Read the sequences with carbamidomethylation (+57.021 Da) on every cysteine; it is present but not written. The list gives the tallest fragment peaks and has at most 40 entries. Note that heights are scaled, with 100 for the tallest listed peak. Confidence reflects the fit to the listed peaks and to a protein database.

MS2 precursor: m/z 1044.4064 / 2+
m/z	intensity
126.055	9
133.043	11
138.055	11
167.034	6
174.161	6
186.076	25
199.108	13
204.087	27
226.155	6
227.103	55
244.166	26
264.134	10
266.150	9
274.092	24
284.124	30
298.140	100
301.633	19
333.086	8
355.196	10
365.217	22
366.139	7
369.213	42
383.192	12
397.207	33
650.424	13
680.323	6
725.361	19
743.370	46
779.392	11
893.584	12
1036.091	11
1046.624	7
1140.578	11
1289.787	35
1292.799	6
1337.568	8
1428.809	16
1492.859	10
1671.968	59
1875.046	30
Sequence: DGCADTMTYQEFEDFMK
Posterior probability: 60%
Not ruled out: another sequence or form - 40%
Assignments: C(cam) immonium (133.043), y10 (1337.568), b3 (333.086)

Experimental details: Taxon: Xenopus laevis. Conditions of this sample: material: calvaria bone (frontoparietal); time: stage NF60 (metamorphic tadpole). Enzymatic digestion was performed using trypsin. Analysis was carried out on Q Exactive HF-X. Fragments with a clear isotope pattern were recalculated as singly charged ions.